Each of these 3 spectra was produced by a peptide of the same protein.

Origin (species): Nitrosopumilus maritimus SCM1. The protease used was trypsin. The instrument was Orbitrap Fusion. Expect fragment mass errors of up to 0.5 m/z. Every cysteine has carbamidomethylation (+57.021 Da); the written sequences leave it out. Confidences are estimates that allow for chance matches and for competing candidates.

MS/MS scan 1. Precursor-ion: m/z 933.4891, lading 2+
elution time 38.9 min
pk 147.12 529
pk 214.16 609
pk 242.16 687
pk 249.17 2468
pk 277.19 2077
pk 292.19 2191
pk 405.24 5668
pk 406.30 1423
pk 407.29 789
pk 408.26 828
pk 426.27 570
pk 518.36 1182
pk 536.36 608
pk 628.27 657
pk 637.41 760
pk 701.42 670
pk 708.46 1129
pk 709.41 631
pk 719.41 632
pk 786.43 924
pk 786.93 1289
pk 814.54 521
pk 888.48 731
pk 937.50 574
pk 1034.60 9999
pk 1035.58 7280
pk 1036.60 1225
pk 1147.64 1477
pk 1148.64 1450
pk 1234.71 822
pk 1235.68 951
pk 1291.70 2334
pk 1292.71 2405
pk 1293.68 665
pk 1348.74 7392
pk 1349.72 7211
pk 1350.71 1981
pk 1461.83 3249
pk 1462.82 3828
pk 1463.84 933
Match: IYQLGGSLPNDATEFIK (confident)
Annotation: y1+ = 147.12, y3+ = 407.29, y4+ = 536.36, y5+ = 637.41, y6+ = 708.46, y8+ = 937.50, y9+ = 1034.60, y10+ = 1147.64, y11+ = 1234.71, y12+ = 1291.70, y13+ = 1348.74, y14+ = 1461.83, b2+ = 277.19, b3+ = 405.24, b4+ = 518.36, b7+ = 719.41, y2-H2O+ = 242.16, y15-H2O++ = 786.43, b7-H2O+ = 701.42, b8-H2O+ = 814.54, a2+ = 249.17, b3+ 13C = 406.30, y6+ 13C = 709.41, y9+ 13C = 1035.58, y13+ 13C = 1349.72

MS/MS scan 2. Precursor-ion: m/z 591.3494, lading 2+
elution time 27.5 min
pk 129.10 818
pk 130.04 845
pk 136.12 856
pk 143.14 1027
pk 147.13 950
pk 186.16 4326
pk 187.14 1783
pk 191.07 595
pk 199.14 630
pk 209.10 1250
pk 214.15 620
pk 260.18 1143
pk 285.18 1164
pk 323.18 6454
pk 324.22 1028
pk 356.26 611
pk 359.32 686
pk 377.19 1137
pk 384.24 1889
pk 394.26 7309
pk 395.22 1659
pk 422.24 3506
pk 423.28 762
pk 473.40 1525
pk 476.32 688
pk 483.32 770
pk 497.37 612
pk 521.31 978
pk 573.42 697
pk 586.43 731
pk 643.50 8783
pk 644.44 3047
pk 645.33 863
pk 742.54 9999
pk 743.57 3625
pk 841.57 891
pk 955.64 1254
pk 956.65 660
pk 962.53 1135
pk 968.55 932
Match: EPNVVGINVLK (confident)
Annotation: y1+ = 147.13, y2+ = 260.18, y3+ = 359.32, y4+ = 473.40, y5+ = 586.43, y6+ = 643.50, y7+ = 742.54, y8+ = 841.57, y9+ = 955.64, y1-H2O+ = 129.10, y1-NH3+ = 130.04, b2-H2O+ = 209.10, b3-H2O+ = 323.18, b4-H2O+ = 422.24, b5-H2O+ = 521.31, a2+ = 199.14, y6+ 13C = 644.44, y7+ 13C = 743.57, y9+ 13C = 956.65

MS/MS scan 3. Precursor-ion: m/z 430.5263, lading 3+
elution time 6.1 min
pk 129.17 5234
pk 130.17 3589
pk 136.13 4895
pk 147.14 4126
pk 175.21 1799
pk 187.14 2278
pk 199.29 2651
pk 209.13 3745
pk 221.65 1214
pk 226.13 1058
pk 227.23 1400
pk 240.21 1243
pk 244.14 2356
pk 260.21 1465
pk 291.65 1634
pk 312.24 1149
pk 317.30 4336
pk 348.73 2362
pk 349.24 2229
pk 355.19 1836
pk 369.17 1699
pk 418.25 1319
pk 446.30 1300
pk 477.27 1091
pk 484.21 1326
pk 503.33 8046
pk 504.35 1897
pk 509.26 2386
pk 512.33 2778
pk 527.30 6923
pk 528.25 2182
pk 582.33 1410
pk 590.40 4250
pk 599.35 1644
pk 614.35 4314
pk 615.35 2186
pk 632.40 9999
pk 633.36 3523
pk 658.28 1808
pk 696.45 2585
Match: AHCTGMEGEGLK (confident)
Annotation: y1+ = 147.14, y2+ = 260.21, y3+ = 317.30, y4+ = 446.30, y5+ = 503.33, y6+ = 632.40, b2+ = 209.13, b3+ = 369.17, b5+ = 527.30, b6+ = 658.28, y1-H2O+ = 129.17, b5-H2O+ = 509.26, y5+ 13C = 504.35, b5+ 13C = 528.25, y6+ 13C = 633.36

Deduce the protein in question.
DNA protection during starvation protein (Nmar_1121, A9A4N9).

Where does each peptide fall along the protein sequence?
EPNVVGINVLK (6-16), AHCTGMEGEGLK (48-59), IYQLGGSLPNDATEFIK (80-96).

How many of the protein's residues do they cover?
21% coverage, from 40 of 195 residues.